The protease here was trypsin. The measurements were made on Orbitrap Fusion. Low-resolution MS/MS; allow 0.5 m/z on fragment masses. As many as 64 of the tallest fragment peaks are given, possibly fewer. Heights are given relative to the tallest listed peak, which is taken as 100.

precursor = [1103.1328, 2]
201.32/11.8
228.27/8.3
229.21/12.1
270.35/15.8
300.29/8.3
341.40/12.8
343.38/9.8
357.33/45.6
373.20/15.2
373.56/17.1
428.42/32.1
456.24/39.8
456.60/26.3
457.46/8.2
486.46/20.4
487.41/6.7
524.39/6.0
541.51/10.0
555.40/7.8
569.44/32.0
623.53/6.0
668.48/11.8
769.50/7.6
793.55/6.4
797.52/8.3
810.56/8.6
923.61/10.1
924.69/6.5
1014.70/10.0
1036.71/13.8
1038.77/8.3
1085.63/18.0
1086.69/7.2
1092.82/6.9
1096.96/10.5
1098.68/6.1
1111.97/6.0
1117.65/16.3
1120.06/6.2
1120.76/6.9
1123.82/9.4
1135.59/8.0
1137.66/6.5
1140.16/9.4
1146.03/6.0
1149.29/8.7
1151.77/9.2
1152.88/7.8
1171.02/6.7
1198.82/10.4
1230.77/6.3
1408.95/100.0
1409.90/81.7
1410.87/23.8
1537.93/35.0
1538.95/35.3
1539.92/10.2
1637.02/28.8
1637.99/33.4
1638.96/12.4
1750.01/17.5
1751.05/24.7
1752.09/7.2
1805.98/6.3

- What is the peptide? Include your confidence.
  DIAGVIVEPILANMGLILPEK 0.99

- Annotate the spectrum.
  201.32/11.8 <a2>
228.27/8.3 <unassigned>
229.21/12.1 <b2>
270.35/15.8 <unassigned>
300.29/8.3 <b3>
341.40/12.8 <unassigned>
343.38/9.8 <unassigned>
357.33/45.6 <b4>
373.20/15.2 <unassigned>
373.56/17.1 <y3>
428.42/32.1 <a5>
456.24/39.8 <b5>
456.60/26.3 <unassigned>
457.46/8.2 <unassigned>
486.46/20.4 <y4>
487.41/6.7 <y4+i>
524.39/6.0 <unassigned>
541.51/10.0 <a6>
555.40/7.8 <unassigned>
569.44/32.0 <b6>
623.53/6.0 <unassigned>
668.48/11.8 <b7>
769.50/7.6 <unassigned>
793.55/6.4 <unassigned>
797.52/8.3 <b8>
810.56/8.6 <unassigned>
923.61/10.1 <unassigned>
924.69/6.5 <unassigned>
1014.70/10.0 <y9>
1036.71/13.8 <y20-18(2+)>
1038.77/8.3 <unassigned>
1085.63/18.0 <y10>
1086.69/7.2 <y10+i>
1092.82/6.9 <a11>
1096.96/10.5 <unassigned>
1098.68/6.1 <unassigned>
1111.97/6.0 <unassigned>
1117.65/16.3 <unassigned>
1120.06/6.2 <unassigned>
1120.76/6.9 <b11>
1123.82/9.4 <unassigned>
1135.59/8.0 <unassigned>
1137.66/6.5 <unassigned>
1140.16/9.4 <unassigned>
1146.03/6.0 <unassigned>
1149.29/8.7 <unassigned>
1151.77/9.2 <unassigned>
1152.88/7.8 <unassigned>
1171.02/6.7 <unassigned>
1198.82/10.4 <y11>
1230.77/6.3 <unassigned>
1408.95/100.0 <y13>
1409.90/81.7 <y13+i>
1410.87/23.8 <unassigned>
1537.93/35.0 <y14>
1538.95/35.3 <y14+i>
1539.92/10.2 <unassigned>
1637.02/28.8 <y15>
1637.99/33.4 <y15+i>
1638.96/12.4 <unassigned>
1750.01/17.5 <y16>
1751.05/24.7 <unassigned>
1752.09/7.2 <unassigned>
1805.98/6.3 <unassigned>